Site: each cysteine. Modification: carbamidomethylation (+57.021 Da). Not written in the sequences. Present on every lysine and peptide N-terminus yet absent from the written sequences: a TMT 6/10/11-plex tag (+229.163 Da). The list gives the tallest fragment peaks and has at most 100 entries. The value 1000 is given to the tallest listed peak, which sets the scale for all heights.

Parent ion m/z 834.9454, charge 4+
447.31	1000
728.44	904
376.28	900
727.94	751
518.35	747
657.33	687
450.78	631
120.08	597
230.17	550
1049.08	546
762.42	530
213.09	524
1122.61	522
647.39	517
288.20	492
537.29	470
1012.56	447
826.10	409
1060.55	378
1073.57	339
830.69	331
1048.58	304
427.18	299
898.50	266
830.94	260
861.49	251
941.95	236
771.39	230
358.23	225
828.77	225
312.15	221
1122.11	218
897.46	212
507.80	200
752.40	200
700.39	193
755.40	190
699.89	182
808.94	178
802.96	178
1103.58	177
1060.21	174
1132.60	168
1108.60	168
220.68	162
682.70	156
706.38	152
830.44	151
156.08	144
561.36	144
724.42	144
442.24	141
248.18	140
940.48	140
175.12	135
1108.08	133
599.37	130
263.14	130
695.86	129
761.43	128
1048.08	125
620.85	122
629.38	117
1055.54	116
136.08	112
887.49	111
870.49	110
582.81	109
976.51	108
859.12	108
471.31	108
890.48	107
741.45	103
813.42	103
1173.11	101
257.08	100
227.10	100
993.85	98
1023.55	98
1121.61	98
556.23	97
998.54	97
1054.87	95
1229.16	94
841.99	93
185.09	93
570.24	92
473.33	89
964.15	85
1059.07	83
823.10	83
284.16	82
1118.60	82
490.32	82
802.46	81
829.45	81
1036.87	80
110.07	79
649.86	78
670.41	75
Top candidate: QLQAAEQVKPEDLDAFPDVDEAAK with a sodium ion in place of a proton (+21.982 Da) (unlocalised)
P(correct): 0.90
From protein: Chaperone protein HtpG (htpG, A0ABX6NKX9)
Residues: 479-502
Protein's organism: Oceanidesulfovibrio marinus
Observed mass: 3335.752 Da
Ion assignments: [(447.31, "y2"), (728.44, "b9^2 isotope"), (376.28, "y1"), (727.94, "b9^2"), (518.35, "y3"), (120.08, "immonium F"), (230.17, "intact tag"), (762.42, "y5"), (647.39, "y4"), (537.29, "y8^2"), (1073.57, "y8"), (830.69, "prec-NH3^4"), (427.18, "int. PDVD"), (898.50, "b12^2"), (830.94, "prec-NH3^4 isotope"), (861.49, "y6"), (941.95, "y15^2"), (771.39, "y12^2"), (358.23, "b1"), (312.15, "int. PDV"), (1132.60, "b16^2"), (830.44, "prec-H2O^4"), (724.42, "b5-NH3"), (599.37, "b3"), (629.38, "y4-H2O"), (870.49, "b6"), (976.51, "y7"), (471.31, "b2"), (741.45, "b5"), (993.85, "y23^3"), (1023.55, "b14^2"), (556.23, "int. PDVDE"), (998.54, "b7"), (1059.07, "b15^2"), (823.10, "y18^3"), (670.41, "b4")]

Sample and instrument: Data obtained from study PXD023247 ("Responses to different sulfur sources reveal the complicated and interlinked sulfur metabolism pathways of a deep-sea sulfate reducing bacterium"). Material from Oceanidesulfovibrio marinus was analysed. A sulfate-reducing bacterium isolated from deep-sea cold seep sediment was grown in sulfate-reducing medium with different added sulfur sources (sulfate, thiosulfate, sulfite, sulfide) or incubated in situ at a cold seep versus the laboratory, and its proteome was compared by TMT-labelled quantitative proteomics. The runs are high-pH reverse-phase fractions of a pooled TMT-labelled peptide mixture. Sample details: run type: fraction series; strain: CS1; material: cells. Digestion: trypsin. Fragmentation by HCD; spectra measured on Q Exactive Plus.